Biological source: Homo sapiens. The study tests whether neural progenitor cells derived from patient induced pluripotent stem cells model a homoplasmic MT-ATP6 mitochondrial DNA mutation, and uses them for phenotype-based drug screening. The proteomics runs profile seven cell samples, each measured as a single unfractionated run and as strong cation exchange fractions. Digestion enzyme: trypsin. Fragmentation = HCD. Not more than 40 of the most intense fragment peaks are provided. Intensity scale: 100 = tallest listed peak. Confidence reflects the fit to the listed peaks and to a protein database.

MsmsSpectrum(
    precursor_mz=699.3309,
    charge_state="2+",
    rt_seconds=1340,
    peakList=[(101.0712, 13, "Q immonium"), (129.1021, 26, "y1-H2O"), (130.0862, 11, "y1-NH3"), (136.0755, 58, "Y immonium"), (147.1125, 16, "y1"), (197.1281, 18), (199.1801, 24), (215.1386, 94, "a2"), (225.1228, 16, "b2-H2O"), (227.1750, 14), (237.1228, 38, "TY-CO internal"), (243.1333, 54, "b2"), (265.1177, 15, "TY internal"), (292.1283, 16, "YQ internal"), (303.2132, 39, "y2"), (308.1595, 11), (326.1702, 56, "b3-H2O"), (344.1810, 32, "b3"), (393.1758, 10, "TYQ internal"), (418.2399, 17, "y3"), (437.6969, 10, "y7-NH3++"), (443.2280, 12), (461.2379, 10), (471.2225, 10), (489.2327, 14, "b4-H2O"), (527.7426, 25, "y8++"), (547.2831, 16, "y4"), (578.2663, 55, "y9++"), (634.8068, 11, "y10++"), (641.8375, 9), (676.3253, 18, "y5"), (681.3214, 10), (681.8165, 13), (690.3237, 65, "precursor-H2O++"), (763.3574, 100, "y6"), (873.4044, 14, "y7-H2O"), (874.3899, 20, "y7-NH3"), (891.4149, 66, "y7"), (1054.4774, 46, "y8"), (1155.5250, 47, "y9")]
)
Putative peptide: ELTYQSEEDRK
How sure: 99%
Competing matches: none in contention
PTMs: none; Calculated monoisotopic mass: 1396.6470 Da; Mass error: +0.1 ppm; Intensity explained: 89%; From protein: Myosin-3 (MYH3, P11055); Taxon: Homo sapiens; Residues the ladder does not order: none